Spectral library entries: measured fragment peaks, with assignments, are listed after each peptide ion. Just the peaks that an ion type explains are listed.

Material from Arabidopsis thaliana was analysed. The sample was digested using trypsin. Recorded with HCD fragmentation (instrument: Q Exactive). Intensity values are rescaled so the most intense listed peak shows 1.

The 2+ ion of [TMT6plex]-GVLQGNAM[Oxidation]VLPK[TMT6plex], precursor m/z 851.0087
(230.170,0.344) cleaved tag, (287.191,0.059) b(1), (310.212,0.040) internal VLP, (358.266,0.069) a(2), (376.274,0.158) y(1),
(386.260,0.109) b(2), (473.328,0.583) y(2), (499.344,0.137) b(3), (586.411,0.099) y(3), (627.401,0.097) b(4),
(684.425,0.035) b(5), (685.485,0.028) y(4), (768.523,0.033) y(5)-CH4SO, (819.012,1.000) p-CH4SO 2+, (839.553,0.029) y(6)-CH4SO,
(869.504,0.111) b(7), (952.540,0.096) b(8)-CH4SO, (1016.546,0.049) b(8), (1051.609,0.128) b(9)-CH4SO, (1074.606,0.078) y(8),
(1115.621,0.049) b(9), (1164.692,0.139) b(10)-CH4SO, (1228.682,0.085) b(10)
Reliability: 0.99

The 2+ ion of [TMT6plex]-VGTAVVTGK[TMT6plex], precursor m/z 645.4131
(230.170,1.000) cleaved tag, (301.243,0.306) a(1), (329.183,0.042) internal GTAV, (329.238,0.455) b(1), (358.265,0.016) a(2),
(376.276,0.172) y(1), (386.260,0.186) b(2), (433.296,0.272) y(2), (459.315,0.091) a(3), (469.297,0.029) b(3)-H2O,
(487.306,0.257) b(3), (530.349,0.134) a(4), (534.345,0.607) y(3), (540.335,0.031) b(4)-H2O, (558.345,0.431) b(4),
(629.419,0.120) a(5), (633.414,0.525) y(4), (636.408,0.197) p-H2O 2+, (657.413,0.572) b(5), (728.487,0.049) a(6),
(732.482,0.332) y(5), (756.482,0.378) b(6), (803.520,0.271) y(6), (839.526,0.019) b(7)-H2O, (857.527,0.176) b(7),
(886.552,0.017) y(7)-H2O, (904.571,0.131) y(7), (943.579,0.029) y(8)-H2O, (961.587,0.660) y(8)
Reliability: 0.99

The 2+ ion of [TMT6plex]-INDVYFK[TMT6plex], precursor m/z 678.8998
(120.080,0.022) Imm-F, (136.076,0.047) Imm-Y, (230.077,0.024) internal ND, (230.170,0.861) cleaved tag, (315.258,0.255) a(1),
(329.145,0.033) internal NDV, (343.253,0.252) b(1), (376.275,0.344) y(1), (429.301,0.020) a(2), (457.297,0.098) b(2),
(523.343,0.281) y(2), (572.323,1.000) b(3), (669.896,0.068) p-H2O 2+, (670.390,0.194) p-NH3 2+, (671.393,0.356) b(4),
(686.407,0.389) y(3), (785.475,0.511) y(4), (806.460,0.051) a(5), (834.454,0.285) b(5), (883.473,0.024) y(5)-NH3,
(900.498,0.116) y(5), (953.529,0.042) a(6), (981.522,0.142) b(6), (997.519,0.036) y(6)-NH3, (1014.544,0.355) y(6)
Reliability: 0.99

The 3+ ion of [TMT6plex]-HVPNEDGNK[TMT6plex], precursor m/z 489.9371
(110.071,0.156) Imm-H, (184.108,0.062) internal PN-CO, (212.103,0.205) internal PN, (230.170,0.595) cleaved tag, (233.650,0.036) b(2) 2+,
(244.091,0.040) internal NE, (341.146,0.072) internal PNE, (367.228,0.898) b(1), (376.275,0.305) y(1), (403.716,0.029) b(5) 2+,
(404.219,0.029) b(5) 2+ M+1, (438.303,0.155) a(2), (456.174,0.073) internal PNED, (461.234,0.035) b(6) 2+, (466.297,1.000) b(2),
(473.289,0.023) y(2)-NH3, (483.931,0.034) p-H2O 3+, (501.752,0.041) y(7) 2+, (530.312,0.047) y(3)-NH3, (547.340,0.474) y(3),
(644.347,0.035) y(4)-H2O, (645.343,0.047) y(4)-NH3, (662.367,0.309) y(4), (677.390,0.092) b(4), (773.397,0.103) y(5)-H2O,
(791.410,0.129) y(5), (806.445,0.023) b(5), (887.435,0.023) y(6)-H2O, (888.423,0.047) y(6)-NH3, (905.449,0.084) y(6)
Reliability: 0.99

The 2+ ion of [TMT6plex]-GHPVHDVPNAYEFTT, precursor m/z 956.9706
(110.070,0.078) Imm-H, (120.080,0.049) Imm-F, (136.075,0.079) Imm-Y, (212.102,0.211) internal PN, (221.110,0.042) y(2),
(230.170,0.266) cleaved tag, (235.105,0.057) internal AY, (249.121,0.107) internal FT, (253.091,0.132) internal HD, (283.139,0.411) internal PNA,
(287.191,0.083) b(1), (293.111,0.050) internal YE, (352.162,0.058) internal VHD, (396.253,0.105) a(2), (424.249,0.459) b(2),
(446.198,0.122) internal PNAY, (486.266,0.525) b(7) 2+, (521.301,0.077) b(3), (575.242,0.151) internal PNAYE, (591.813,0.341) b(9) 2+,
(620.370,0.397) b(4), (627.330,0.529) b(10) 2+, (708.860,0.135) b(11) 2+, (764.864,0.054) b(12)-NH3 2+, (773.383,0.248) b(12) 2+,
(872.456,1.000) b(6), (943.525,0.129) a(7), (971.521,0.665) b(7), (1182.625,0.041) b(9)
Reliability: 0.99

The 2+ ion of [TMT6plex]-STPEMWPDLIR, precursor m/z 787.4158
(158.091,0.080) y(1)-NH3, (159.092,0.228) Imm-W, (175.118,0.600) y(1), (213.086,0.166) internal PD, (227.101,0.081) internal PE,
(230.170,0.943) cleaved tag, (271.174,0.101) y(2)-NH3, (288.200,0.072) y(2), (289.205,0.149) a(1), (317.202,0.398) b(1),
(326.170,0.148) internal PDL, (358.143,0.075) internal PEM, (384.256,0.061) y(3)-NH3, (390.254,0.263) a(2), (400.236,0.066) b(2)-H2O,
(401.286,1.000) y(3), (418.249,0.553) b(2), (544.222,0.053) internal PEMW, (596.339,0.175) y(5)-NH3, (616.351,0.098) a(4),
(644.345,0.389) b(4), (747.389,0.150) a(5), (775.385,0.750) b(5), (782.418,0.063) y(6)-NH3, (799.443,0.130) y(6),
(930.485,0.314) y(7), (961.465,0.532) b(6), (1156.580,0.890) y(9), (1173.545,0.513) b(8), (1239.623,0.054) y(10)-H2O,
(1257.624,0.191) y(10), (1258.624,0.200) a(9), (1286.622,0.105) b(9), (1287.634,0.130) b(9) M+1, (1399.706,0.138) b(10)
Reliability: 0.99